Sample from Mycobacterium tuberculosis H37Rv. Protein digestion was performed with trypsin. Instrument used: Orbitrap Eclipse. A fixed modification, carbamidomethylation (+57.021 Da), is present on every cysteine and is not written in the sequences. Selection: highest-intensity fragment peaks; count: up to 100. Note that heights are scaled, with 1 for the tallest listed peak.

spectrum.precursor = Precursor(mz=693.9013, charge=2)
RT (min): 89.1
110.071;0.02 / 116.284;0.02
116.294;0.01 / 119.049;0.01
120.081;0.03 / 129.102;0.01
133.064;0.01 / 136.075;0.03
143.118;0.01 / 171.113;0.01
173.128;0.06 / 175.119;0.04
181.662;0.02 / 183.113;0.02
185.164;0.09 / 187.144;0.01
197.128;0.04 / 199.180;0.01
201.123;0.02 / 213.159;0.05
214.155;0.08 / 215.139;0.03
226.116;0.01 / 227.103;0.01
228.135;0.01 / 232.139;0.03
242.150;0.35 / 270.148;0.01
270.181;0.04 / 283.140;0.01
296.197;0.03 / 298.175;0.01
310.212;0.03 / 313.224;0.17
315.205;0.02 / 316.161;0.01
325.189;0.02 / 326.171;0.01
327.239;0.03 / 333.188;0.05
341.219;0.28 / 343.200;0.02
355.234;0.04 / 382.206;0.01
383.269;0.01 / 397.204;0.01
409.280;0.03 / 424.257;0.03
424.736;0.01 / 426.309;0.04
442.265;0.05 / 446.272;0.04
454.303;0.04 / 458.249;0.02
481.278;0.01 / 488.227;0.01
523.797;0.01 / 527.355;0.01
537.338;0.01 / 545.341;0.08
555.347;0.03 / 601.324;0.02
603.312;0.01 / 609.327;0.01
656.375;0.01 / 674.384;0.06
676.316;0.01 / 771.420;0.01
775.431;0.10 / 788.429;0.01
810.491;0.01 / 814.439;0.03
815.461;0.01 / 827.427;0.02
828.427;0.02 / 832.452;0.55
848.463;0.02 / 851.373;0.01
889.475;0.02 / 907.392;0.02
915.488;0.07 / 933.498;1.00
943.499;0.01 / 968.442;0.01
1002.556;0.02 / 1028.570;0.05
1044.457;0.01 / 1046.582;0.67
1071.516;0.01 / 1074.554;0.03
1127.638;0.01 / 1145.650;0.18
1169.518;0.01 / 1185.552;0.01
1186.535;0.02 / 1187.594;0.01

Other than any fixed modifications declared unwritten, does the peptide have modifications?
None.

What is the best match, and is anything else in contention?
AGIVITGTEVLTGR (99%)

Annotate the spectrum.
  175.119 y1 +R
  232.139 y2 +G
  333.188 y3 +T
  446.272 y4 +L
  545.341 y5 +V
  674.384 y6 +E
  775.431 y7 +T
  832.452 y8 +G
  933.498 y9 +T
  1046.582 y10 +I
  523.797 y10^2
  1145.650 y11 +V
  242.150 b3 +AGI
  341.219 b4 +V
  454.303 b5 +I
  555.347 b6 +T
  316.161 y3-NH3
  656.375 y6-H2O
  814.439 y8-H2O
  915.488 y9-H2O
  458.249 y9-H2O^2
  1028.570 y10-H2O
  1127.638 y11-H2O
  537.338 b6-H2O
  214.155 a3
  313.224 a4
  426.309 a5
  527.355 a6
  143.118 int. GI-CO
  171.113 int. GI
  185.164 int. IV-CO
  187.144 int. IT-CO
  197.128 int. IT-H2O
  213.159 int. IV
  215.139 int. IT
  270.181 int. GIV